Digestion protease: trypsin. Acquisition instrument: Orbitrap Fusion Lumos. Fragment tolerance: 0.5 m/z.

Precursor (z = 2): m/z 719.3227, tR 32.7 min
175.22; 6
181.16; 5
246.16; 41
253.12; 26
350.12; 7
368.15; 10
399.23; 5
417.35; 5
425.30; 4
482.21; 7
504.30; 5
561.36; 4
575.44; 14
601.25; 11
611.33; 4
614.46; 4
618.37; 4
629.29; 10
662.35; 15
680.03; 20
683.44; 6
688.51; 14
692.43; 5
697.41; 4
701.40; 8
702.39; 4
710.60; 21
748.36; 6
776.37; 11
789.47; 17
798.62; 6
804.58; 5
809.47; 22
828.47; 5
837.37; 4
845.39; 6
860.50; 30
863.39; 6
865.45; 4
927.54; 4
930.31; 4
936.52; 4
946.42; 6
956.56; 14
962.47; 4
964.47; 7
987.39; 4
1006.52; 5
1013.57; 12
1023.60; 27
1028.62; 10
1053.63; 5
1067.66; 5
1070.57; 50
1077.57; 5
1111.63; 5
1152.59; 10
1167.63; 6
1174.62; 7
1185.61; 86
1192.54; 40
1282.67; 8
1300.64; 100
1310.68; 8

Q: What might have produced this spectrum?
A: HDDGGFFSTLDAR
Certainty: 0.99

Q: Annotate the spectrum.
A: 175.22 is y1, 246.16 is y2, 253.12 is b2, 350.12 is b3-H2O, 368.15 is b3, 425.30 is b4, 482.21 is b5, 575.44 is y5, 601.25 is a6, 611.33 is b6-H2O, 629.29 is b6, 662.35 is y6, 710.60 is prec-H2O^2, 748.36 is a7, 776.37 is b7, 809.47 is y7, 845.39 is b8-H2O, 863.39 is b8, 936.52 is a9, 946.42 is b9-H2O, 956.56 is y8, 964.47 is b9, 1013.57 is y9, 1053.63 is y10-NH3, 1070.57 is y10, 1077.57 is b10, 1167.63 is y11-H2O, 1174.62 is b11-H2O, 1185.61 is y11, 1192.54 is b11, 1282.67 is y12-H2O, 1300.64 is y12

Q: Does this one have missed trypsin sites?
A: Zero.